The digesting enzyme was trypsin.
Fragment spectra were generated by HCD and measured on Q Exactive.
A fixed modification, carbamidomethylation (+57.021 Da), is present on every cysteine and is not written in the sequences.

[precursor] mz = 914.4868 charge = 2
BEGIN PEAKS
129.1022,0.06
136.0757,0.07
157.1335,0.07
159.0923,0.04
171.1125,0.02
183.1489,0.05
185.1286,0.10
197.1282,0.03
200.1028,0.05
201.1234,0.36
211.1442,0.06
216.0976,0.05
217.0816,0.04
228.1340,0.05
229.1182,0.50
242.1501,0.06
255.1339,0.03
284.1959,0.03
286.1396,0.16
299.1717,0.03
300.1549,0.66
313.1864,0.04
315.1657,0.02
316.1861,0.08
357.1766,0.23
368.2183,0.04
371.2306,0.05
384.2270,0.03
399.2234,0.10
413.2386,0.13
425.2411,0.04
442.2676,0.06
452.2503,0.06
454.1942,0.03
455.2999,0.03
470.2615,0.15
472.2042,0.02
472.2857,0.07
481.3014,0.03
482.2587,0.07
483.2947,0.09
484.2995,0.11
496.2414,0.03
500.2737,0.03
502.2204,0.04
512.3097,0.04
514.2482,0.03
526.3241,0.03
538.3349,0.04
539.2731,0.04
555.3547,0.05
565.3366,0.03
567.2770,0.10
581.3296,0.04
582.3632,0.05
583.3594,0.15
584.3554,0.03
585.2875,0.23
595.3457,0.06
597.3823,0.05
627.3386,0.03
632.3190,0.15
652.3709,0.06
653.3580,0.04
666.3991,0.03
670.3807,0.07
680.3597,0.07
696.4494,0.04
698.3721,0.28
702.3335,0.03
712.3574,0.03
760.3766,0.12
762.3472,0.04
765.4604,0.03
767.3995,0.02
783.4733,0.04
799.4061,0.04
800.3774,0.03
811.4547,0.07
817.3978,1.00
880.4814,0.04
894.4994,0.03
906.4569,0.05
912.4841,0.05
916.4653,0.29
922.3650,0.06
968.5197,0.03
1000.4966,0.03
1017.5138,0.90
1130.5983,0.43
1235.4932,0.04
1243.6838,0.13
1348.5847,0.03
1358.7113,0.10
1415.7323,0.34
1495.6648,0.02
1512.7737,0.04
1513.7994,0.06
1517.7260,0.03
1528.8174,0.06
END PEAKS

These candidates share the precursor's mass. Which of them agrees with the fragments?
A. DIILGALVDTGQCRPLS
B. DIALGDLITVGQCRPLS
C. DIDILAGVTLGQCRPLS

B. Looking at matched b and y ions, we get 8 for A, 20 for B and 9 for C.

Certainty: confident, 99%
Assigned peaks:
m/z 316.1861: y(3)
m/z 472.2857: y(4)
m/z 632.3190: y(5)
m/z 760.3766: y(6)
m/z 817.3978: y(7)
m/z 916.4653: y(8)
m/z 1017.5138: y(9)
m/z 1130.5983: y(10)
m/z 1243.6838: y(11)
m/z 1358.7113: y(12)
m/z 1415.7323: y(13)
m/z 1528.8174: y(14)
m/z 229.1182: b(2)
m/z 300.1549: b(3)
m/z 413.2386: b(4)
m/z 470.2615: b(5)
m/z 585.2875: b(6)
m/z 698.3721: b(7)
m/z 811.4547: b(8)
m/z 1512.7737: b(14)
m/z 800.3774: y(7)-NH3
m/z 1000.4966: y(9)-NH3
m/z 452.2503: b(5)-H2O
m/z 567.2770: b(6)-H2O
m/z 680.3597: b(7)-H2O
m/z 894.4994: b(9)-H2O
m/z 201.1234: a(2)
m/z 442.2676: a(5)
m/z 670.3807: a(7)
m/z 157.1335: internal IA-CO
m/z 171.1125: internal LG
m/z 183.1489: internal PL-CO
m/z 185.1286: internal IA
m/z 211.1442: internal PL
m/z 242.1501: internal ALG
m/z 286.1396: internal LGD
m/z 357.1766: internal ALGD
m/z 371.2306: internal ITVG
m/z 399.2234: internal LGDL
m/z 502.2204: internal GQCR